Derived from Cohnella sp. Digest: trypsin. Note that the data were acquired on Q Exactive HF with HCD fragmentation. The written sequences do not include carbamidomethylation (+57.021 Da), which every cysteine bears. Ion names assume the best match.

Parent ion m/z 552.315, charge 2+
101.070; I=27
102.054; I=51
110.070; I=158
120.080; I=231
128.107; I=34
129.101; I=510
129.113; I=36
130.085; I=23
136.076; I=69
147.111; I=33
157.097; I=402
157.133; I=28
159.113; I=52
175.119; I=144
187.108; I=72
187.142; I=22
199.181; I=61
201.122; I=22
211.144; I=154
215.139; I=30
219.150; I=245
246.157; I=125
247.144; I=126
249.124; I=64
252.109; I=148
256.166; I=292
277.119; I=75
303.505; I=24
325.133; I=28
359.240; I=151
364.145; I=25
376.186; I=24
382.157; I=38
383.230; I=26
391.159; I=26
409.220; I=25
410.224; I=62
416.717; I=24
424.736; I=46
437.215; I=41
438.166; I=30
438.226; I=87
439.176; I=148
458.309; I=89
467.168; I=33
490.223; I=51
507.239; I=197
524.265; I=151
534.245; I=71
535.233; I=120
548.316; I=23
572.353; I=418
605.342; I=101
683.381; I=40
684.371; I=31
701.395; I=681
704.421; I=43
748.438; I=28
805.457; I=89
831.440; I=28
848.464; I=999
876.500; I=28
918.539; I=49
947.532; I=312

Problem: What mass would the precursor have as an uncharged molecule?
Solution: 1102.615 Da, from (m/z − 1.00728) × 2.

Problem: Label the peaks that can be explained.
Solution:
101.070: immonium Q
102.054: immonium E
120.080: immonium F
129.101: a(2)
129.113: immonium R
157.097: b(2)
175.119: y(1)
219.150: int VF-CO
246.157: y(2)
247.144: int VF
249.124: int FE-CO
256.166: b(3)
277.119: int FE
376.186: int VFE
424.736: y(7)++
572.353: y(5)
683.381: y(6)-H2O
684.371: y(6)-NH3
701.395: y(6)
831.440: y(7)-NH3
848.464: y(7)
947.532: y(8)

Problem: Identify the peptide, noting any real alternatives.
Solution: GVVFEQVVAR (0.99)

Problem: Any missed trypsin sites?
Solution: It has none.

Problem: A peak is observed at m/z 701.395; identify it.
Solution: The signal at m/z 701.395 is annotated y(6): the last 6 residues (EQVVAR), charge 1+.

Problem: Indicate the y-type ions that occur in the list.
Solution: y1, y2, y5, y6, y7 and y8.